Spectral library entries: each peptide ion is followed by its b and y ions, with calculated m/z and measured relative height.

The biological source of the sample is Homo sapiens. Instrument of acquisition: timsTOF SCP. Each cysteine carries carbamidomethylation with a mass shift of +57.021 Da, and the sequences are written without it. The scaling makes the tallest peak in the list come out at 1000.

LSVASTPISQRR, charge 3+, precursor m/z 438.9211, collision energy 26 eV
273.659: 117 y_4++; 378.727: 258 y_6++; 429.251: 292 y_7++; 472.767: 574 y_8++; 508.286: 460 y_9++
546.311: 238 y_4; 557.820: 1000 y_10++; 601.336: 691 y_11++; 656.361: 409 b_7; 756.448: 205 y_6
857.495: 198 y_7; 1015.564: 218 y_9

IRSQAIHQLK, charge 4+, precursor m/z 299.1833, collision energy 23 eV
263.161: 1000 y_4++; 357.224: 843 b_3; 388.255: 746 y_3; 525.314: 418 y_4; 556.320: 321 b_5
669.404: 948 b_6

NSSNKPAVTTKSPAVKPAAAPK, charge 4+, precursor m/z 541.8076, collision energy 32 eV
244.166: 279 y_2; 277.668: 653 y_6++; 386.240: 542 y_4; 391.250: 637 y_8++; 457.277: 121 y_5
518.811: 484 y_11++; 554.330: 1000 y_6; 582.859: 558 y_12++; 628.305: 416 b_6; 682.425: 132 y_7
683.906: 437 y_14++; 699.342: 495 b_7; 798.410: 195 b_8; 817.485: 58 y_17++; 852.530: 279 y_9
854.473: 321 b_17++; 938.554: 353 y_19++; 949.583: 421 y_10; 1036.615: 100 y_11

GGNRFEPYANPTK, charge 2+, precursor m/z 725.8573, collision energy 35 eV
345.213: 738 y_3; 459.256: 1000 y_4; 530.293: 454 y_5; 661.305: 518 b_6; 790.409: 503 y_7
919.452: 560 y_8; 921.421: 745 b_8; 992.458: 312 b_9; 1106.501: 447 b_10

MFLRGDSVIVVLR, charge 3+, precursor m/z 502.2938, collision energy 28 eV
279.116: 255 b_2; 288.203: 234 y_2; 387.271: 552 y_3; 453.729: 156 b_8++; 486.340: 1000 y_4
510.271: 241 b_9++; 548.301: 349 b_4; 557.341: 328 y_10++; 599.424: 432 y_5; 605.323: 111 b_5
613.883: 276 y_11++; 687.417: 160 y_12++; 698.492: 184 y_6; 720.350: 236 b_6; 785.524: 160 y_7
807.382: 262 b_7; 906.450: 370 b_8; 957.573: 172 y_9; 1019.534: 175 b_9; 1118.603: 156 b_10

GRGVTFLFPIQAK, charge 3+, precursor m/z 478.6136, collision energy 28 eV
218.150: 52 y_2; 236.137: 36 b_5++; 271.151: 66 b_3; 278.676: 158 y_5++; 309.672: 79 b_6++
346.208: 214 y_3; 352.211: 44 y_6++; 366.214: 86 b_7++; 370.220: 50 b_4; 459.293: 111 y_4
471.267: 228 b_5; 488.274: 41 b_9++; 556.345: 1000 y_5; 618.336: 681 b_6; 703.414: 564 y_6
731.420: 344 b_7; 816.498: 127 y_7; 878.488: 65 b_8; 963.566: 32 y_8

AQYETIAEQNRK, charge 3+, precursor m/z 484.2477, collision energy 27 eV
337.683: 684 y_5++; 363.166: 1000 b_3; 373.201: 587 y_6++; 417.257: 593 y_3; 545.315: 622 y_4
593.257: 729 b_5; 674.358: 548 y_5; 690.349: 446 y_11++; 706.341: 531 b_6; 745.395: 525 y_6
777.378: 531 b_7

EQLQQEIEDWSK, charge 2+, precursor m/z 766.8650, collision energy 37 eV
234.145: 507 y_2; 258.108: 760 b_2; 371.193: 1000 b_3; 420.224: 626 y_3; 499.251: 307 b_4
535.251: 593 y_4; 627.310: 553 b_5; 664.294: 520 y_5; 756.352: 220 b_6; 777.378: 500 y_6
906.420: 773 y_7; 1034.479: 480 y_8; 1162.537: 473 y_9; 1275.622: 200 y_10

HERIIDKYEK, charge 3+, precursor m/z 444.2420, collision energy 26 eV
267.109: 992 b_2; 423.210: 669 b_3; 439.219: 492 y_3; 446.754: 1000 b_7++; 528.285: 869 b_8++
536.294: 331 b_4; 567.314: 569 y_4; 592.807: 708 b_9++; 597.330: 738 y_9++; 649.378: 592 b_5
764.405: 492 b_6

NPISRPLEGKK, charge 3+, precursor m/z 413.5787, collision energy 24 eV
325.187: 554 b_3; 332.229: 594 y_3; 414.259: 1000 y_7++; 457.775: 674 y_8++; 461.272: 531 y_4
514.317: 812 y_9++; 546.812: 292 b_10++; 562.843: 566 y_10++; 671.409: 783 y_6